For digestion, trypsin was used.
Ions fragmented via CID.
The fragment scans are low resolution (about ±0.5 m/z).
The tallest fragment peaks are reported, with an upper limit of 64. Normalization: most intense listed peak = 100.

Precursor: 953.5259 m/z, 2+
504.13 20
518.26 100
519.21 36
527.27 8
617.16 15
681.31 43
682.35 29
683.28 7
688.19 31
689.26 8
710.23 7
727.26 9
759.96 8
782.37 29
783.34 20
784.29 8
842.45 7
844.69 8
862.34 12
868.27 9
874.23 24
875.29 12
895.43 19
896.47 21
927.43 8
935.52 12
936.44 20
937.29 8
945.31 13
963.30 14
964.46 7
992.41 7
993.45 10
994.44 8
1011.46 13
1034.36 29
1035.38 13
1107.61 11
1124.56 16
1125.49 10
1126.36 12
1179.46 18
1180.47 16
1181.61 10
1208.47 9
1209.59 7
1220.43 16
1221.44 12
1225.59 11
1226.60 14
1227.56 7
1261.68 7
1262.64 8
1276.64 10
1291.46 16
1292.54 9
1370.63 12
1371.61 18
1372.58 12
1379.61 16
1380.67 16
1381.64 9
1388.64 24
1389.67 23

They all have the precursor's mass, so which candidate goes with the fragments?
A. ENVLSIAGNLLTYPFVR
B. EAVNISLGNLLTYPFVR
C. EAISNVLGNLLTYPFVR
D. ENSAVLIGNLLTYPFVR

Candidate B, EAVNISLGNLLTYPFVR. Counting the matched b and y ions gives 12 for A, 14 for B, 12 for C and 12 for D.

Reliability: 0.99
Peaks accounted for: 518.26 y(4) | 681.31 y(5) | 782.37 y(6) | 895.43 y(7) | 1179.46 y(10) | 1379.61 y(12) | 527.27 b(5) | 727.26 b(7) | 1011.46 b(10) | 1124.56 b(11) | 1225.59 b(12) | 1388.64 b(13) | 710.23 b(7)-NH3 | 993.45 b(10)-H2O | 1107.61 b(11)-NH3 | 1370.63 b(13)-H2O | 1371.61 b(13)-NH3 | 519.21 y(4) 13C | 1125.49 b(11) 13C | 1180.47 y(10) 13C | 1372.58 b(13)-NH3 13C | 1380.67 y(12) 13C | 1389.67 b(13) 13C